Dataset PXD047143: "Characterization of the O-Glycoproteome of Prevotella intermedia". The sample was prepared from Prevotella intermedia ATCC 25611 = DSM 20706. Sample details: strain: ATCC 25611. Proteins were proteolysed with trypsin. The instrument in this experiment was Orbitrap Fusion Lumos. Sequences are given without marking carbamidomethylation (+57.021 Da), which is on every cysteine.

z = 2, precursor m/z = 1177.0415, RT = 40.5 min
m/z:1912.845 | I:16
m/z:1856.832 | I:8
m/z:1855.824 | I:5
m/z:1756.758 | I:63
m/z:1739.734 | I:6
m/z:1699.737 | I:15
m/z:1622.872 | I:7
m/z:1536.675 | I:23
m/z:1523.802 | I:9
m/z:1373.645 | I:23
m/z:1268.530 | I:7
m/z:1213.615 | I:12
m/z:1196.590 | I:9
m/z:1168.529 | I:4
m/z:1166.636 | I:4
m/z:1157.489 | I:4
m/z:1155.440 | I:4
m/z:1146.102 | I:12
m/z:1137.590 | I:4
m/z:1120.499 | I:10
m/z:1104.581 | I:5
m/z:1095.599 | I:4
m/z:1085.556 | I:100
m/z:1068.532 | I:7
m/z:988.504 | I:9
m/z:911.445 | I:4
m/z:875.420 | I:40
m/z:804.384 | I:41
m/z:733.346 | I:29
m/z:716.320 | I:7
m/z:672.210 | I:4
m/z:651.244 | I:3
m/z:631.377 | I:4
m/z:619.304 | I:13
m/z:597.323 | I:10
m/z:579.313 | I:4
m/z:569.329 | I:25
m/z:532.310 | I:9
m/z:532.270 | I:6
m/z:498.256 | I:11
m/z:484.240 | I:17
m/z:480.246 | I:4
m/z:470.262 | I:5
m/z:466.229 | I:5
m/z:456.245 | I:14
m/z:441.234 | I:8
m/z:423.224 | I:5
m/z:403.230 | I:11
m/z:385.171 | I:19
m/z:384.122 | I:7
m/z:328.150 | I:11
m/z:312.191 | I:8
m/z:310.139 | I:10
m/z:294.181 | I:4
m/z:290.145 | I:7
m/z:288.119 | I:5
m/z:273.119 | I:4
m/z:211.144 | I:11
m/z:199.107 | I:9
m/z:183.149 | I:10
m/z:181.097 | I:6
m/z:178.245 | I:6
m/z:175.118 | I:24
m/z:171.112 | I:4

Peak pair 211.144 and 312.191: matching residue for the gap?
Gap: 101.047 | Match: threonine (T) | Residue mass: 101.048

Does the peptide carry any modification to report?
Yes, specifically dioxidation on M9.

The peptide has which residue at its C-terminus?
Arginine, written R.

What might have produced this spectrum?
LPTEGVGYM(diox)CQPLAANSEIDR
Confidence in the match: probable

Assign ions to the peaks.
- 175.118: y1
- 290.145: y2
- 403.230: y3
- 532.270: y4
- 619.304: y5
- 733.346: y6
- 804.384: y7
- 875.420: y8
- 988.504: y9
- 1085.556: y10
- 1213.615: y11
- 1373.645: y12
- 1536.675: y13
- 1699.737: y14
- 1756.758: y15
- 1855.824: y16
- 1912.845: y17
- 1120.499: y20^2+
- 211.144: b2
- 312.191: b3
- 441.234: b4
- 498.256: b5
- 597.323: b6
- 1268.530: b11
- 273.119: y2-NH3
- 716.320: y6-NH3
- 1068.532: y10-NH3
- 1196.590: y11-NH3
- 1739.734: y15-NH3
- 294.181: b3-H2O
- 423.224: b4-H2O
- 480.246: b5-H2O
- 579.313: b6-H2O
- 183.149: a2
- 470.262: a5
- 569.329: a6
- 1168.529: parent-NH3^2+
- 171.112: internal PT-CO
- 181.097: internal PT-H2O
- 199.107: internal PT
- 288.119: internal TEG
- 310.139: internal PTE-H2O
- 328.150: internal PTE
- 384.122: internal GYM(diox)
- 385.171: internal PTEG
- 484.240: internal PTEGV
- 1856.832: y16 isotope